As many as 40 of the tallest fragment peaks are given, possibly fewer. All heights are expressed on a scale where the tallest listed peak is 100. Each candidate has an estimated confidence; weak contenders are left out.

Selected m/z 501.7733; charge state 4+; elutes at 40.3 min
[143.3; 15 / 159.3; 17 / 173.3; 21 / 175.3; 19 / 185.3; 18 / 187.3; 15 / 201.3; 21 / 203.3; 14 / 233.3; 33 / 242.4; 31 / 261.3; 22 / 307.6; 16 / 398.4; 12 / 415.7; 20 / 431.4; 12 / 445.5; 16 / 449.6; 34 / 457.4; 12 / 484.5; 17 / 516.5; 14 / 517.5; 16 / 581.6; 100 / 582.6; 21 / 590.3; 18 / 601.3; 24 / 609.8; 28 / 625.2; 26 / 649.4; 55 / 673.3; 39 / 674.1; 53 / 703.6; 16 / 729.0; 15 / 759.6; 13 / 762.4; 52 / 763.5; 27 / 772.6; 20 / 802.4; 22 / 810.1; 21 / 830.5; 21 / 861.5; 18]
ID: LSPYPTPSPPHPLYPGRK
Chance of being right: 90%
Theoretical neutral mass: 2003.0629 Da
Explained intensity: 29%
Species: Mus musculus
Residues whose order the peaks leave open: L1-Y4, P5-T6, P7-S8, P12-Y14, P15-K18
Peak labels:
y7++ 415.7
y12+++ 449.6
y4 457.4
y8++ 484.5
y10++ 581.6
y11++ or y17-H2O+++ 625.2
y12++ 673.3
y14++ 772.6
y7 830.5

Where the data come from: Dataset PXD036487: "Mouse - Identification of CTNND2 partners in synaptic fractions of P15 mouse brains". In terms of species, the sample is from Mus musculus. The sample: strain: Swiss; material: brain synaptic membrane fraction; time: postnatal day 15. Proteolysis was carried out with trypsin. Peptides were fragmented with HCD and the spectra were recorded on Orbitrap Fusion. MS2 resolution: low (0.5 m/z tolerance).